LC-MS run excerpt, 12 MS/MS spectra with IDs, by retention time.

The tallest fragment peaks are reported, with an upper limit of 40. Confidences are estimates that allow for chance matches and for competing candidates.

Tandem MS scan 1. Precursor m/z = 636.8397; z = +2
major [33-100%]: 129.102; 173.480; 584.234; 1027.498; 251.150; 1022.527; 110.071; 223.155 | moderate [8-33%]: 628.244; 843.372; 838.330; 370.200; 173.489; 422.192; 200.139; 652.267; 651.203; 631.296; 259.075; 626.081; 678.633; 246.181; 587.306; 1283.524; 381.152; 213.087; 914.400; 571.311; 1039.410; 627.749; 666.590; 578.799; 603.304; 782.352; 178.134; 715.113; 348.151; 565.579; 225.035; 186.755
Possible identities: {"HLHENPDLAKV": 0.90}
Modified residues: none | Monoisotopic mass: 1271.6622 Da | Error: +2.1 ppm | Bonds covered: 4 of 10 | Source protein: Nck-associated protein 1-like (NCKAP1L, P55160) | Organism: Homo sapiens | Observed mass: 1271.665 Da
Interpreted peaks: immonium H 110.071 | a2 223.155 | y2 246.181 | b2 251.150 | b3-H2O 370.200 | int. HEN 381.152 | b7 2+ 422.192 | a5 603.304 | b5 631.296 | b7 843.372 | y9 1022.527 | b9 1027.498

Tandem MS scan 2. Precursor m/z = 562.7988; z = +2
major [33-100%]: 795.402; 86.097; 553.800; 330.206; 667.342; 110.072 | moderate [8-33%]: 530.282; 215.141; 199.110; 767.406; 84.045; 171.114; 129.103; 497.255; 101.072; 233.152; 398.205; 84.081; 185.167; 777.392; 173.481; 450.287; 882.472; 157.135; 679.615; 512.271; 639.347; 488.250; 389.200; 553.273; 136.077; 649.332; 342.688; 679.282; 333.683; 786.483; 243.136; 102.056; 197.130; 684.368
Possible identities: {"ELMRHQPTL": 0.99}
Modified residues: none | Monoisotopic mass: 1123.5808 Da | Error: +2.0 ppm | Bonds covered: 6 of 8 | Source protein: E3 ubiquitin-protein ligase HUWE1 (HUWE1, Q7Z6Z7) | Organism: Homo sapiens | Observed mass: 1123.583 Da
Interpreted peaks: immonium E-H2O 84.045 | immonium L/I 86.097 | immonium Q 101.072 | a1 102.056 | immonium H 110.072 | int. PT-CO 171.114 | int. PT 199.110 | a2 215.141 | y2 233.152 | b2 243.136 | y3 330.206 | b6-H2O 2+ 389.200 | b6 2+ 398.205 | b8-H2O 2+ 488.250 | b8 2+ 497.255 | b4-H2O 512.271 | b4 530.282 | int. MRHQ 553.273 | precursor-H2O 2+ 553.800 | a5 639.347 | b5-H2O 649.332 | b5 667.342 | a6 767.406 | b6-H2O 777.392 | b6 795.402 | y7 882.472

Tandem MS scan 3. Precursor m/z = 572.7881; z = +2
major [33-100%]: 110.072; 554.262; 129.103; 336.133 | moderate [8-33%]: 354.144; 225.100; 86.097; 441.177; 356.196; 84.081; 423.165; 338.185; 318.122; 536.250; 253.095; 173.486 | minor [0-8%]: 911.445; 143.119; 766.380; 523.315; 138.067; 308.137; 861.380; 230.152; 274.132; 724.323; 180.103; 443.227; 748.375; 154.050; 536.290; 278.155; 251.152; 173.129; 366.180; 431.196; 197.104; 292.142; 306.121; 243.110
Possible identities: {"GIIHDTETKM": 0.99}
Modified residues: none | Monoisotopic mass: 1143.5594 Da | Error: +2.0 ppm | Bonds covered: 5 of 9 | Source protein: Stress-70 protein, mitochondrial (HSPA9, P38646) | Organism: Homo sapiens | Observed mass: 1143.562 Da
Interpreted peaks: immonium K-NH3 84.081 | immonium L/I 86.097 | immonium H 110.072 | a2 143.119 | y2 278.155 | int. HDT-H2O 336.133 | int. HDT 354.144 | int. IHD 366.180 | y7 2+ 431.196 | b5 536.290 | y6 724.323 | b7-H2O 748.375 | b7 766.380 | y7 861.380

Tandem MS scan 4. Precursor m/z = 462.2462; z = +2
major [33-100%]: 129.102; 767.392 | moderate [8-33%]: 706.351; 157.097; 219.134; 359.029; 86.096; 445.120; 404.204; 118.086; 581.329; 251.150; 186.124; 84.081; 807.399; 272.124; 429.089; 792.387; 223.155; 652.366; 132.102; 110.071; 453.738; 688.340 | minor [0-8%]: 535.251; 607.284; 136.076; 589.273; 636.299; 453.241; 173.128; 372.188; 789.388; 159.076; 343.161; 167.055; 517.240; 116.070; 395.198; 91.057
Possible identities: {"GVDAGKYTI": 0.99}
Modified residues: none | Monoisotopic mass: 922.4760 Da | Error: +2.0 ppm | Bonds covered: 4 of 8 | Source protein: Hydroxymethylglutaryl-CoA synthase, cytoplasmic (HMGCS1, Q01581) | Organism: Homo sapiens | Observed mass: 922.478 Da
Interpreted peaks: immonium K-NH3 84.081 | immonium L/I 86.096 | a2 129.102 | y1 132.102 | immonium Y 136.076 | b2 157.097 | int. GK 186.124 | b3 272.124 | b4 343.161 | int. DAGK 372.188 | precursor-H2O 2+ 453.241 | y5 581.329 | y6 652.366 | y7 767.392 | b8 792.387

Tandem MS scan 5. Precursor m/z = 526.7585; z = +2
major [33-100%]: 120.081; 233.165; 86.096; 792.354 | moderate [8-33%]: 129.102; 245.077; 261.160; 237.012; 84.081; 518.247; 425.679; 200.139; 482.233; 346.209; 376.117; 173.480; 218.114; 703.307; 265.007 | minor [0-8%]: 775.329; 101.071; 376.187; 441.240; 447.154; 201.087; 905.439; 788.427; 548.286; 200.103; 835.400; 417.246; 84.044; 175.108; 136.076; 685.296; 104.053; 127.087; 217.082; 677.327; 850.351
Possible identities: {"FLDEMAKQA": 0.99}
Modified residues: none | Monoisotopic mass: 1051.5008 Da | Error: +1.5 ppm | Bonds covered: 8 of 8 | Source protein: Nck-associated protein 1 (NCKAP1, Q9Y2A7) | Organism: Homo sapiens | Observed mass: 1051.502 Da
Interpreted peaks: immonium E-H2O 84.044 | immonium K-NH3 84.081 | immonium L/I 86.096 | immonium Q 101.071 | immonium M 104.053 | immonium F 120.081 | y2-H2O 200.103 | int. AK 200.139 | y2-NH3 201.087 | int. DE-CO 217.082 | y2 218.114 | a2 233.165 | int. DE 245.077 | b2 261.160 | y3 346.209 | int. DEM 376.117 | b3 376.187 | y4 417.246 | int. DEMA 447.154 | b8 2+ 482.233 | precursor-NH3 2+ 518.247 | y5 548.286 | y6 677.327 | y7-NH3 775.329 | y7 792.354 | b7 835.400 | y8 905.439

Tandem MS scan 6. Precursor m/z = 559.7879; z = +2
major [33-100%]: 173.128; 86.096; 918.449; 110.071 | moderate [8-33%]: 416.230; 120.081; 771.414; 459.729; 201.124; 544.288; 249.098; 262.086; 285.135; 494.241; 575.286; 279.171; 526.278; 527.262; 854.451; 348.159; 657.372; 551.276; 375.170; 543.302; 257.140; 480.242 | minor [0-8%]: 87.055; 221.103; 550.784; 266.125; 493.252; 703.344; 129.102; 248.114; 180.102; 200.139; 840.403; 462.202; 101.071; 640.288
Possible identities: {"SLM[Oxidation]NIQHFL": 0.99}
Modified residues: oxidation on M3 | Monoisotopic mass: 1117.5590 Da | Error: +2.0 ppm | Bonds covered: 7 of 8 | Source protein: Bridge-like lipid transfer protein family member 3B (BLTP3B, A0JNW5) | Organism: Homo sapiens | Observed mass: 1117.561 Da
Interpreted peaks: immonium L/I 86.096 | immonium N 87.055 | immonium Q 101.071 | immonium H 110.071 | immonium F 120.081 | a2 173.128 | b2 201.124 | int. HF-CO 257.140 | int. M[Oxidation]N 262.086 | int. QH 266.125 | y2 279.171 | int. HF 285.135 | b3 348.159 | int. LM[Oxidation]N 375.170 | y3 416.230 | y7 2+ 459.729 | b4 462.202 | int. NIQH 493.252 | b8 2+ 494.241 | y4-H2O 526.278 | y4-NH3 527.262 | y4 544.288 | precursor-H2O 2+ 550.784 | precursor-NH3 2+ 551.276 | b5 575.286 | y5 657.372 | b6 703.344 | y6 771.414 | b7 840.403 | y7-CH4SO 854.451 | y7 918.449

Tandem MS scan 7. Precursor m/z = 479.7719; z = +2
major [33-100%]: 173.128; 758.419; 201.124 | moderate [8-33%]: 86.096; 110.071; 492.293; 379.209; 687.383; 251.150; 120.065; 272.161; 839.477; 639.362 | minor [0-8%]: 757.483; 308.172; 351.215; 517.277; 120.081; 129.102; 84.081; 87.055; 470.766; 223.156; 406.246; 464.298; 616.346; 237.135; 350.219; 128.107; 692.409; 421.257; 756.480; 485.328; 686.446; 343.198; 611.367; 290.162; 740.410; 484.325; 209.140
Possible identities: {"SLAAVHLFT": 0.99}
Modified residues: none | Monoisotopic mass: 957.5284 Da | Error: +0.9 ppm | Bonds covered: 6 of 8 | Source protein: Vacuolar protein sorting-associated protein 51 homolog (VPS51, Q9UID3) | Organism: Homo sapiens | Observed mass: 957.529 Da
Interpreted peaks: immonium L/I 86.096 | immonium H 110.071 | y1 120.065 | immonium F 120.081 | a2 173.128 | b2 201.124 | int. VH-CO 209.140 | int. HL-CO 223.156 | int. VH 237.135 | int. HL 251.150 | b3 272.161 | int. AVH 308.172 | b4 343.198 | int. VHL 350.219 | int. AAVH 379.209 | int. AVHL 421.257 | precursor-H2O 2+ 470.766 | y4 517.277 | y5 616.346 | y6 687.383 | b7 692.409 | y7-H2O 740.410 | y7 758.419 | b8 839.477

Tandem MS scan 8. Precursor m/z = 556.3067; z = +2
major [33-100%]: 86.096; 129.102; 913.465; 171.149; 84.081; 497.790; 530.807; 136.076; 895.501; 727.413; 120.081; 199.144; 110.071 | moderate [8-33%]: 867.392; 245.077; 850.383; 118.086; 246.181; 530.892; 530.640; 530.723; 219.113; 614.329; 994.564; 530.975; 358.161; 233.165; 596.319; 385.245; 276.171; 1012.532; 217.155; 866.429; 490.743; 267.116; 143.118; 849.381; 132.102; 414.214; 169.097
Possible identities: {"VVDEIYFKV": 0.98}
Modified residues: none | Monoisotopic mass: 1110.5961 Da | Error: +2.5 ppm | Bonds covered: 4 of 8 | Source protein: Pre-mRNA-splicing factor 38B (PRPF38B, Q5VTL8) | Organism: Homo sapiens | Observed mass: 1110.599 Da
Interpreted peaks: immonium K-NH3 84.081 | immonium L/I 86.096 | y1 118.086 | immonium F 120.081 | immonium Y 136.076 | a2 171.149 | b2 199.144 | y2 246.181 | int. DEI 358.161 | b7 866.429 | y7 913.465 | y8 1012.532

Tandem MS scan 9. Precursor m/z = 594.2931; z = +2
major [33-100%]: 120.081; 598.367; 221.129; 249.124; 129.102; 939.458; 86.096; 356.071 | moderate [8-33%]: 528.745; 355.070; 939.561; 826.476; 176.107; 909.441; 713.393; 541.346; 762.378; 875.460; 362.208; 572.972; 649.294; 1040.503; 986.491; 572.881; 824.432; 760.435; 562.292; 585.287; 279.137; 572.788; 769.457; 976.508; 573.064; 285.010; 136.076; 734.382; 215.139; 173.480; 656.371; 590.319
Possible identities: {"FTDERIFM[Oxidation]L": 0.99}
Modified residues: oxidation on M8 | Monoisotopic mass: 1186.5692 Da | Error: +2.0 ppm | Bonds covered: 7 of 8 | Source protein: TELO2-interacting protein 1 homolog (TTI1, O43156) | Organism: Homo sapiens | Observed mass: 1186.572 Da
Interpreted peaks: immonium L/I 86.096 | immonium F 120.081 | y2-CH4SO 215.139 | a2 221.129 | b2 249.124 | y2 279.137 | y3-CH4SO 362.208 | b8 2+ 528.745 | precursor-CH4SO 2+ 562.292 | precursor-H2O 2+ 585.287 | b5 649.294 | a6 734.382 | y6-CH4SO 760.435 | b6 762.378 | y6 824.432 | y7-CH4SO 875.460 | b7 909.441 | y7 939.458 | y8-CH4SO 976.508 | y8 1040.503

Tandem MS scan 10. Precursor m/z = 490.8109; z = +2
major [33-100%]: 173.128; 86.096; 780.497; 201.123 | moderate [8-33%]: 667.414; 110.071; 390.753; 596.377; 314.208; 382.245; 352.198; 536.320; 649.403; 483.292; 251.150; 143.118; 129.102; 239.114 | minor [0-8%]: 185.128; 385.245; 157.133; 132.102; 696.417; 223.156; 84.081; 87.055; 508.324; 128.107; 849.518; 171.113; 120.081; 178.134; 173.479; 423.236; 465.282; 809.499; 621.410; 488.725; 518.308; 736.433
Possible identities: {"SILALTHLL": 0.99}
Modified residues: none | Monoisotopic mass: 979.6066 Da | Error: +0.6 ppm | Bonds covered: 7 of 8 | Source protein: RRP12-like protein (RRP12, Q5JTH9) | Organism: Homo sapiens | Observed mass: 979.607 Da
Interpreted peaks: immonium L/I 86.096 | immonium H 110.071 | y1 132.102 | int. LA-CO 157.133 | a2 173.128 | int. LA 185.128 | b2 201.123 | int. HL-CO 223.156 | int. TH 239.114 | int. HL 251.150 | b3 314.208 | int. LTH 352.198 | y3 382.245 | b4 385.245 | y7 2+ 390.753 | int. ALTH 423.236 | y4-H2O 465.282 | y4 483.292 | y5 596.377 | y6-H2O 649.403 | y6 667.414 | b7 736.433 | y7 780.497 | b8 849.518

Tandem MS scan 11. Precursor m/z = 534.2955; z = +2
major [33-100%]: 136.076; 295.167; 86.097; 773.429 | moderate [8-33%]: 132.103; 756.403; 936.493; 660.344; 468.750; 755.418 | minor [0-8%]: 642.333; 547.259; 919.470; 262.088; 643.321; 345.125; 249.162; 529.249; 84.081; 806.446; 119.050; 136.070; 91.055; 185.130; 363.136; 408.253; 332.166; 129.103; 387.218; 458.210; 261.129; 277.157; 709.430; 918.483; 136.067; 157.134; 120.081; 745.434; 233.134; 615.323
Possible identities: {"ALM[Oxidation]NTLLYL": 0.90, "M[Oxidation]KEAALIYL": 0.05}
Modified residues: oxidation on M3 | Monoisotopic mass: 1066.5733 Da | Error: +3.0 ppm | Bonds covered: 6 of 8 | Source protein: Protein O-mannose kinase (POMK, Q9H5K3) | Organism: Homo sapiens | Observed mass: 1066.576 Da
Interpreted peaks (first sequence): immonium L/I 86.097 | y1 132.103 | immonium Y 136.076 | a2 157.134 | b2 185.130 | int. LM[Oxidation]-CO 233.134 | int. LM[Oxidation] 261.129 | int. M[Oxidation]N 262.088 | y2-H2O 277.157 | y2 295.167 | b3 332.166 | int. M[Oxidation]NT-H2O 345.125 | int. M[Oxidation]NT 363.136 | y3 408.253 | b5-H2O 529.249 | b5 547.259 | b6-H2O 642.333 | b6-NH3 643.321 | b6 660.344 | b7-CH4SO 709.430 | a7 745.434 | b7-H2O 755.418 | b7-NH3 756.403 | b7 773.429 | b8-H2O 918.483 | b8-NH3 919.470 | b8 936.493

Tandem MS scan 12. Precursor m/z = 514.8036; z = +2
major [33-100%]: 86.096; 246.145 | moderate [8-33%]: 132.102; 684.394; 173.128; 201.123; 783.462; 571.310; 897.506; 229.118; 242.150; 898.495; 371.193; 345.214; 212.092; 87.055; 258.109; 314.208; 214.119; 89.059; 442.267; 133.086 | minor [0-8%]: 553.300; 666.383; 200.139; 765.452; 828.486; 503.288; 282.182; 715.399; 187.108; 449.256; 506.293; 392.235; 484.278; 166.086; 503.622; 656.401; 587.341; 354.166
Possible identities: {"QELLSLVNL": 0.90}
Modified residues: none | Monoisotopic mass: 1027.5914 Da | Error: +1.2 ppm | Bonds covered: 7 of 8 | Observed mass: 1027.593 Da
Interpreted peaks: immonium L/I 86.096 | immonium N 87.055 | y1 132.102 | int. VN 214.119 | y2-NH3 229.118 | y2 246.145 | b2 258.109 | y3 345.214 | b3-NH3 354.166 | b3 371.193 | b4 484.278 | precursor-NH3 2+ 506.293 | b5-H2O 553.300 | b5 571.310 | a6 656.401 | b6-H2O 666.383 | b6 684.394 | b7-H2O 765.452 | b7 783.462 | b8 897.506
Likely interfering peptide: TVIQELNVI, charge 2, m/z 514.80; its peaks: b2 201.123 | b3 314.208 | b4 442.267 | y5 587.341 | y6 715.399 | y7 828.486

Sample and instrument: The sample was taken from Homo sapiens. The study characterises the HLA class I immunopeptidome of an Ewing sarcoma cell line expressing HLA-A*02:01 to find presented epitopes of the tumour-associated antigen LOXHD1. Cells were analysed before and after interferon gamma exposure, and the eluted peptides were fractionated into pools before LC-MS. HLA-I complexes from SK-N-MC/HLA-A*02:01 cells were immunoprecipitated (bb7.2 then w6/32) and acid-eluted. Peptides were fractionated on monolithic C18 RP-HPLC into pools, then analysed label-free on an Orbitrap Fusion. No enzymatic digestion preceded the measurement of these peptides. Run on Orbitrap Fusion, fragmented with HCD.